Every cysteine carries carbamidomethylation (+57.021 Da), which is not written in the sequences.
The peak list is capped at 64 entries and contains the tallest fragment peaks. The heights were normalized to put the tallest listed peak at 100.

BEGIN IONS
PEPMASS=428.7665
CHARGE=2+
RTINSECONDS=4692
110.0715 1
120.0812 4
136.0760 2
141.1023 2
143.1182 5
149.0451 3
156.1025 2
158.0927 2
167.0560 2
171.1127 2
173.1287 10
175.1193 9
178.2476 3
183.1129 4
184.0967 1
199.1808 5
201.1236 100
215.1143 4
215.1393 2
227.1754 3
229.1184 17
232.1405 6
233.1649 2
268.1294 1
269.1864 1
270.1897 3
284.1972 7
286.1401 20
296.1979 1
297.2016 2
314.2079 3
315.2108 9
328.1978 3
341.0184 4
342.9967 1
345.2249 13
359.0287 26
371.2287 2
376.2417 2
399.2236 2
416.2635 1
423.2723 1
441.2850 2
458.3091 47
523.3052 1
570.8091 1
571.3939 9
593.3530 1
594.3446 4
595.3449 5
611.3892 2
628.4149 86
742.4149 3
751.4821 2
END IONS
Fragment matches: [(175.1193, "y1 +R"), (232.1405, "y2 +G"), (345.2249, "y3 +I"), (458.3091, "y4 +L"), (571.3939, "y5 +I"), (628.4149, "y6 +G"), (229.1184, "b2 +DL"), (286.1401, "b3 +G"), (399.2236, "b4 +I"), (158.0927, "y1-NH3"), (215.1143, "y2-NH3"), (328.1978, "y3-NH3"), (441.2850, "y4-NH3"), (611.3892, "y6-NH3"), (268.1294, "b3-H2O"), (201.1236, "a2"), (371.2287, "a4"), (143.1182, "internal LG-CO"), (171.1127, "internal LG"), (199.1808, "internal IL-CO"), (227.1754, "internal IL"), (284.1972, "internal LGI")]
Proposed sequence: DLGILIGR
ID confidence: 99%
Could also be: nothing close
Mods: none
Chemical formula: C38H69N11O11
Share of listed intensity explained: 76%
Backbone bonds with an ion: 6 of 7
Species: Moorella thermoacetica
Neutral mass: 855.518 Da
Residues whose order the peaks leave open: D1-L2

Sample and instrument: In terms of species, the sample is from Moorella thermoacetica ATCC 39073. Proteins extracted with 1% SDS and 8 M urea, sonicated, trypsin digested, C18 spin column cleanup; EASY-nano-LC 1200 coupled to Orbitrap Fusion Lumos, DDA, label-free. Experimental condition: strain: ATCC 39073. The protease here was trypsin. Acquisition details: instrument Orbitrap Fusion Lumos, fragmentation HCD.